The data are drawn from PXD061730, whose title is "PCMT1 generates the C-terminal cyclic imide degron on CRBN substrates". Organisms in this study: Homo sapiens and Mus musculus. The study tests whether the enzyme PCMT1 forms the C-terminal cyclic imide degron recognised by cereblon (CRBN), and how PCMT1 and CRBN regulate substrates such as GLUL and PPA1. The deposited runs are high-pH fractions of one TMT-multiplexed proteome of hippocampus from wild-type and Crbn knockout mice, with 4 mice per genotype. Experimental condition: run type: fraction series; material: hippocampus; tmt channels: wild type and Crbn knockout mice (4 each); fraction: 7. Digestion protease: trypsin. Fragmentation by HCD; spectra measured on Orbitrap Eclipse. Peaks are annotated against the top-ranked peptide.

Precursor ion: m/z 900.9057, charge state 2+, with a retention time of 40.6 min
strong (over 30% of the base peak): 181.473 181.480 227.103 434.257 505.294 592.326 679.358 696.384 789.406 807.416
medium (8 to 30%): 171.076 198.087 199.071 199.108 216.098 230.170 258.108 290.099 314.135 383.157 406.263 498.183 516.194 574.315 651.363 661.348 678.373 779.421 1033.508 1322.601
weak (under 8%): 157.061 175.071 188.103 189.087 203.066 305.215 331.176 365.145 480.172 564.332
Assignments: {"434.257": "b1 +[TMTpro]-E", "505.294": "b2 +A", "592.326": "b3 +S", "679.358": "b4 +S", "807.416": "b5 +Q", "1033.508": "b7 +PE", "1322.601": "b10 +SSD", "175.071": "y2-H2O", "574.315": "b3-H2O", "661.348": "b4-H2O", "789.406": "b5-H2O", "406.263": "a1", "564.332": "a3", "651.363": "a4", "779.421": "a5", "171.076": "internal-TS-H2O", "188.103": "internal-SQ-CO", "189.087": "internal-TS", "198.087": "internal-SQ-H2O", "199.108": "internal-PE-CO", "203.066": "internal-SD", "216.098": "internal-SQ", "227.103": "internal-PE", "290.099": "internal-SSD", "314.135": "internal-PES", "516.194": "internal-PESSD", "305.215": "whole tag"}
Peptide matches:
1) [TMTpro]-EASSQPESSDANTSS, 99%
Mods: a TMTpro tag on the N-terminus; Elemental formula: C64[13C]7H114N18[15N]2O34; Theoretical neutral mass: 1799.7982 Da; Intensity explained: 73%; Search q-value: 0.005; Species: Mus musculus; Precursor neutral mass: 1799.797 Da; Residues whose order the peaks leave open: P6-E7, S8-D10, A11-S15